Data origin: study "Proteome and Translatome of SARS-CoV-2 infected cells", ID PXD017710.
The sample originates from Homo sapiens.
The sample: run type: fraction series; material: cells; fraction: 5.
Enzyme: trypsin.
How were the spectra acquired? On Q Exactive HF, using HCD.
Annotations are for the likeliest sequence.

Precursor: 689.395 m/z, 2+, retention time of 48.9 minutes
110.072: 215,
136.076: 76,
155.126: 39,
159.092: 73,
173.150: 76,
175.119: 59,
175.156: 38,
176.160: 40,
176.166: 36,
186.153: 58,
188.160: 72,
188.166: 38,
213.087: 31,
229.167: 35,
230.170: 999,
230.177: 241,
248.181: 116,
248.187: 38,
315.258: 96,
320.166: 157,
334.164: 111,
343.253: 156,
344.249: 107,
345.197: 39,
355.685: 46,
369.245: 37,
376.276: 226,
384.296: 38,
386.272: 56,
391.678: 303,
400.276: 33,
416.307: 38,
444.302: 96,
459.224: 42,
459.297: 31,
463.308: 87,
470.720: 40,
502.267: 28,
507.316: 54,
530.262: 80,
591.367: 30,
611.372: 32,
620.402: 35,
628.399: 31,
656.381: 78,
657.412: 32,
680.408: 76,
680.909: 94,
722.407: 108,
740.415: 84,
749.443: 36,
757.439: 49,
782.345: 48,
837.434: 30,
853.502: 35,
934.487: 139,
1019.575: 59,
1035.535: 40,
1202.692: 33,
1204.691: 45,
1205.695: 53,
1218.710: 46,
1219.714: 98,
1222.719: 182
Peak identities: 230.170 intact tag; 315.258 a1; 343.253 b1; 376.276 y1; 416.307 a2; 444.302 b2; 463.308 y2; 591.367 y3; 656.381 b4; 722.407 y4; 837.434 y5; 934.487 y6; 1035.535 y7
Plausible peptides: {"(+229.16)-LTPDMQSK(+229.16)": 0.99}
PTMs: a TMT 6/10/11-plex tag on the N-terminus and a TMT 6/10/11-plex tag on K8; Elemental formula: C54[13C]8H106N12[15N]2O18S; Share of listed intensity explained: 37%; Source protein: VIP36-like protein (LMAN2L, Q9H0V9); Residues: 87-94; Measured neutral mass: 1376.775 Da; Order not fixed by the main ion series: none
Looks chimeric with: (+229.16)-RLEEIMK(+229.16), charge 2, m/z 688.92; its peaks: 507.316 y2; 620.402 y3; 628.399 b3; 749.443 y4; 757.439 b4